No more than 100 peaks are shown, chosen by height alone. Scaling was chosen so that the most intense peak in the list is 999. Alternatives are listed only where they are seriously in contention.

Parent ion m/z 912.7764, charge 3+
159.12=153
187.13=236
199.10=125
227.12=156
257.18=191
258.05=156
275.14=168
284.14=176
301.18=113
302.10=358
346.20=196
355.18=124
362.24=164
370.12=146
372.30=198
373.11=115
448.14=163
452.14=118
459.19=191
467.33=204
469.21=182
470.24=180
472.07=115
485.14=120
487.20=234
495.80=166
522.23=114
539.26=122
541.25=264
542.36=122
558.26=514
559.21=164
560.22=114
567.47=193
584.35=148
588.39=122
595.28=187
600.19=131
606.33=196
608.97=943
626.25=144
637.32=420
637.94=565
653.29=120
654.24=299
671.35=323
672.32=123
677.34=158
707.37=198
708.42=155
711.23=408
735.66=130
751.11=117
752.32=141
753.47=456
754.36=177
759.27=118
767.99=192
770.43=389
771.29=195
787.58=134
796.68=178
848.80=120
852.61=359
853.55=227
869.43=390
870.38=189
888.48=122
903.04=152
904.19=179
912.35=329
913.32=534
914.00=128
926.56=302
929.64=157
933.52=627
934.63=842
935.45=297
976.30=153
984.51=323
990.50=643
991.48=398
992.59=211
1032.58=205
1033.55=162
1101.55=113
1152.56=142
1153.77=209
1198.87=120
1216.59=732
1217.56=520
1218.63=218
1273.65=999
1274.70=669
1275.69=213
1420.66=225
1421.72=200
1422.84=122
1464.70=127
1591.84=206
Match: DADANALVVYLGNFGPEGPETM(+15.99)LAQK
ID confidence: 0.99
Modifications: oxidation on M22; Chemical formula: C120H186N30O41S; Calculated monoisotopic mass: 2735.3112 Da; Intensity explained: 58%; Cleavages seen: 19 of 25; Species: Ruminiclostridium cellulolyticum
Explained peaks:
y12 1273.65
y11++ 608.97
y17++ 934.63
y11 1216.59
y12 isotope 1274.70
y9 990.50
y8 933.52
y11 isotope 1217.56
b6 558.26
y12++ 637.32
y13++ 711.23
y9 isotope 991.48
b9 869.43
b8 770.43
b3 302.10
b7 671.35
b6-NH3 541.25
b2 187.13
b5 487.20
y13 1420.66
y15 1591.84
b10 1032.58
y8++ 467.33
y13 isotope 1421.72
y6 707.37
y5 606.33
y3 346.20
b8 isotope 771.29
y14++ 767.99
a5 or y4 459.19
y2-H2O 257.18
b9 isotope 870.38
b5-H2O 469.21
y15++ 796.68
b3-H2O 284.14
y2 275.14
y9++ 495.80
b6 isotope 559.21
a2 159.12
b4-H2O 355.18
b7 isotope 672.32
y5-H2O 588.39
b6-NH3 isotope 542.36
b7-H2O 653.29
y10-H2O 1101.55

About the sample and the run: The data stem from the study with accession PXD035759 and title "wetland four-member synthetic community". Experimental condition: organism: Ruminiclostridium cellulolyticum + Desulfovibrio vulgaris + Methanospirillum hungatei + Methanosaeta concilii; strain: H10 + Hildenborough + JF-1 + GP6; material: cells (quad-culture cell pellet); medium: modified VM medium with 10 g/L cellulose. The sample was digested using trypsin. Fragmentation: HCD; instrument: LTQ Orbitrap Elite. Low-resolution MS/MS; allow 0.5 m/z on fragment masses.